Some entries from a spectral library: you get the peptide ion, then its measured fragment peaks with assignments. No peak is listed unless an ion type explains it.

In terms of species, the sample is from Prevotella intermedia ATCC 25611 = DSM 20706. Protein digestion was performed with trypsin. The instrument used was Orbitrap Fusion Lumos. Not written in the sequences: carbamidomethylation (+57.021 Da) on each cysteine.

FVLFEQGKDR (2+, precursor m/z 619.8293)
86.096 39 imm(L/I)
120.080 339 imm(F)
175.118 153 y1
219.149 716 a2
233.164 100 int(LF-CO)
247.144 719 b2
261.160 103 int(LF)
360.228 186 b3
440.220 154 y7(2+)
475.261 142 y4
496.761 455 y8(2+)
546.295 92 y9(2+)
586.299 64 y5-NH3
603.320 290 y5
732.363 523 y6
879.431 784 y7
975.487 78 y8-NH3
992.515 999 y8
Confidence: secure, 99%

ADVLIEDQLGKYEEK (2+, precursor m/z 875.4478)
129.102 70 y1-H2O
130.086 55 y1-NH3
147.112 81 y1
185.164 36 int(VL-CO)
187.071 62 b2
199.180 87 int(LI-CO)
213.160 58 int(VL)
227.175 80 int(LI)
244.093 31 int(DQ)
258.144 180 a3
276.155 123 y2
286.139 999 b3
328.185 59 int(DVL)
355.124 35 int(EDQ-H2O)
371.228 148 a4
373.135 59 int(EDQ)
387.187 81 y3-H2O
399.223 445 b4
405.198 63 y3
441.271 35 int(DVLI)
478.231 35 int(GKYE)
486.221 42 int(IEDQ)
512.306 99 b5
555.279 34 y9(2+)
568.261 132 y4
619.796 39 y10(2+)
676.341 87 y11(2+)
696.355 70 y5
732.882 61 y12(2+)
733.382 77 y12(2+)+i
753.376 272 y6
756.379 35 b7
866.460 125 y7
884.435 37 b8
977.494 127 y8-NH3
994.519 106 y8
1109.545 229 y9
1220.569 73 y10-H2O
1238.587 486 y10
1334.645 39 y11-NH3
1345.686 29 b12
1351.671 329 y11
1464.757 62 y12
1465.755 74 y12+i
Confidence: secure, 99%